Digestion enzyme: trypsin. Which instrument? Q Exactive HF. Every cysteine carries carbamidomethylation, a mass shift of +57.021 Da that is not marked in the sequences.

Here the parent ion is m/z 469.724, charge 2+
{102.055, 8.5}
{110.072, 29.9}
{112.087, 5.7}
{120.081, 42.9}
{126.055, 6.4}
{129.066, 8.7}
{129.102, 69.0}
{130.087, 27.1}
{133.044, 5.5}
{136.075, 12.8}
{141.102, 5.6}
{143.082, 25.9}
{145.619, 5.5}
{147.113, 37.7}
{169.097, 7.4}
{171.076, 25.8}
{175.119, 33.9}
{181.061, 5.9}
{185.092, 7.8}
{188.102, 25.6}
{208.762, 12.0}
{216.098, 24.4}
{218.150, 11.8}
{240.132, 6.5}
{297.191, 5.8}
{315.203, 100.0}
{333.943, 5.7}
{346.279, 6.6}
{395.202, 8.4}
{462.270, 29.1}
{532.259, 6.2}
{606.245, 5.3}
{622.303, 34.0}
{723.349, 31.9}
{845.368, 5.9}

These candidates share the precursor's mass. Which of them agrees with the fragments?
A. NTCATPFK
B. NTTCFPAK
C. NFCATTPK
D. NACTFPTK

B. Tally of matched b and y ions: 3 for A, 7 for B, 1 for C and 1 for D.

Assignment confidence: confident
Annotation:
120.081 Imm-F
129.102 y1-H2O+
130.087 y1-NH3+
133.044 Imm-C(cam)
141.102 PA-CO internal
147.113 y1+
169.097 PA internal
188.102 a2+
216.098 b2+
218.150 y2+
297.191 y3-H2O+
315.203 y3+
462.270 y4+
622.303 y5+
723.349 y6+